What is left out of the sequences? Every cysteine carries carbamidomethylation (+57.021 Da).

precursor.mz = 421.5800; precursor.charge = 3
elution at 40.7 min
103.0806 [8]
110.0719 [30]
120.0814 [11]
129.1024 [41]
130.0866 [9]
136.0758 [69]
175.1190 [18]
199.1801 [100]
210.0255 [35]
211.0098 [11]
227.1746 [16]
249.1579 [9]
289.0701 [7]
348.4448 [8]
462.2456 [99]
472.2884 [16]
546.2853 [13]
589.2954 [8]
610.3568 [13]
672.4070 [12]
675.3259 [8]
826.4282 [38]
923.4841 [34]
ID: LILPSEKFTSK
Assignment confidence: 90%
Modifications: none | Calculated mass: 1261.7282 Da | Share of listed intensity explained: 60% | Cleavages seen: 4 of 10 | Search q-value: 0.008 | From protein: von Willebrand factor A domain-containing protein 8 (VWA8, A3KMH1) | Residues: 1205-1215 | Taxon: Homo sapiens | Observed mass: 1261.718 Da | Order taken from the database: S5-E6, K7-K11
Fragment matches:
103.0806 [8] = ?
110.0719 [30] = ?
120.0814 [11] = imm. F
129.1024 [41] = y1-H2O
130.0866 [9] = y1-NH3
136.0758 [69] = ?
175.1190 [18] = ?
199.1801 [100] = a2
210.0255 [35] = ?
211.0098 [11] = ?
227.1746 [16] = b2
249.1579 [9] = ?
289.0701 [7] = ?
348.4448 [8] = ?
462.2456 [99] = y8²⁺
472.2884 [16] = ?
546.2853 [13] = ?
589.2954 [8] = int. PSEKF
610.3568 [13] = y5
672.4070 [12] = ?
675.3259 [8] = ?
826.4282 [38] = y7
923.4841 [34] = y8

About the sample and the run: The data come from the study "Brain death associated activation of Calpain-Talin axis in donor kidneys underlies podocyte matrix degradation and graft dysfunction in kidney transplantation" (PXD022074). Material from Homo sapiens was analysed. Conditions of this sample: run type: fraction series; material: kidney cortex biopsy, pooled; fraction: gel slice 05. Digested with trypsin. Tandem mass spectra were obtained on Q Exactive HF.